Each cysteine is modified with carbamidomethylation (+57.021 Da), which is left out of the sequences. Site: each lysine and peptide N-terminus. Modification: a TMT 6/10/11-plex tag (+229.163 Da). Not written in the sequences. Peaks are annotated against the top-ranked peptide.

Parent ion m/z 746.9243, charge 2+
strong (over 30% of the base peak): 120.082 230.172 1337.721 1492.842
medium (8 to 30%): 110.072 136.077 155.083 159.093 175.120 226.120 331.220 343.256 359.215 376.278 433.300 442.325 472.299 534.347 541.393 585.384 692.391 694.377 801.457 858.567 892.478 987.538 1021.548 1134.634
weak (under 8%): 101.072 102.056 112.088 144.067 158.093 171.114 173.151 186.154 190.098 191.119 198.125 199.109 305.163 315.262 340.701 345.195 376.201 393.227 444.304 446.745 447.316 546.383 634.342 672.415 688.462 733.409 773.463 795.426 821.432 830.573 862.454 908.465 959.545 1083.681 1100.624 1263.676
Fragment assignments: [(175.12, "y1 +R"), (393.23, "y3 +AF"), (692.39, "y5 +WI"), (821.43, "y6 +E"), (908.47, "y7 +S"), (1021.55, "y8 +L"), (1134.63, "y9 +I"), (359.22, "b1 +E"), (472.30, "b2 +I"), (585.38, "b3 +L"), (672.42, "b4 +S"), (801.46, "b5 +E"), (987.54, "b6 +W"), (1100.62, "b7 +I"), (158.09, "y1-NH3"), (305.16, "y2-NH3"), (376.20, "y3-NH3"), (331.22, "a1"), (444.30, "a2"), (773.46, "a5"), (959.55, "a6"), (1492.84, "precursor"), (102.06, "E immonium"), (112.09, "R-NH3 immonium"), (120.08, "F immonium"), (159.09, "W immonium"), (230.17, "cleaved tag")]
Call: EILSEWIAFR (prob. 0.99)
Calculated mass: 1491.8289 Da
Precursor mass error: +3.5 ppm
Intensity explained: 53%
Backbone bonds with an ion: 8 of 9
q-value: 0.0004
Source protein: DNA topoisomerase 4 subunit A (parC, Q0K8C4)
Species: Cupriavidus necator
Residues the ladder does not order: A8-F9

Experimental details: Taxon: Cupriavidus necator H16. Protease used: trypsin. Instrument used: Q Exactive. Multiply charged fragments may be listed at their singly charged m/z, since the data were charge-deconvoluted.